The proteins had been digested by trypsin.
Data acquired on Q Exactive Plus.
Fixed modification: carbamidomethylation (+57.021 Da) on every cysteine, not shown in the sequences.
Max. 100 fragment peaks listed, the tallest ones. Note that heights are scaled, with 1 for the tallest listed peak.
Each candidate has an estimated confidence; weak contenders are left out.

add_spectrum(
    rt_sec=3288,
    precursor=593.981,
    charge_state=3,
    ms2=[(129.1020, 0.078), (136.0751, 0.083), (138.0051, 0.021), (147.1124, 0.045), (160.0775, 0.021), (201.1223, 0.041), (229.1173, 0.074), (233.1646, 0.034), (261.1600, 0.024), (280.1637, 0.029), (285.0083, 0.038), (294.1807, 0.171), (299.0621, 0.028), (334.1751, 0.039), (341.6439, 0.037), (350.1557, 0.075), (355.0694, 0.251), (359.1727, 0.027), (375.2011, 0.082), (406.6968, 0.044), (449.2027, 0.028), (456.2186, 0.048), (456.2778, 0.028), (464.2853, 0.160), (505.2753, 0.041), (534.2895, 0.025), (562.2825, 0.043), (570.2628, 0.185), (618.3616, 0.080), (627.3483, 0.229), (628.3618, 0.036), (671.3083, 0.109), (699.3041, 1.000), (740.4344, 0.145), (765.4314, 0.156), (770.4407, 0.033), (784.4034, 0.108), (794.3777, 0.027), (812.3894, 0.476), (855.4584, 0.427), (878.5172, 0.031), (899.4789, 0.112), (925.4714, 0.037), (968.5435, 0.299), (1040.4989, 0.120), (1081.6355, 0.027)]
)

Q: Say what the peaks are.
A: 129.1020 is y1-H2O; 136.0751 is imm Y; 147.1124 is y1; 201.1223 is internal LD-CO; 229.1173 is internal LD; 233.1646 is internal LF-CO; 261.1600 is internal LF; 294.1807 is y2; 334.1751 is internal LYG; 341.6439 is b6-NH3++; 350.1557 is b6++; 406.6968 is b7++; 449.2027 is internal DLYG; 456.2186 is b4; 464.2853 is y4; 570.2628 is b5; 627.3483 is y5; 671.3083 is a6; 699.3041 is b6; 740.4344 is y6; 794.3777 is b7-H2O; 812.3894 is b7; 855.4584 is y7; 925.4714 is b8; 968.5435 is y8; 1040.4989 is b9; 1081.6355 is y9

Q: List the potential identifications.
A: RPSDNELLDLYGLFK - 99%

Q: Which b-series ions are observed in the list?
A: b4, b5, b6, b7, b8 and b9.

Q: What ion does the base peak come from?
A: Peak m/z 699.3041 -> b6: the first 6 residues (RPSDNE), charge 1+.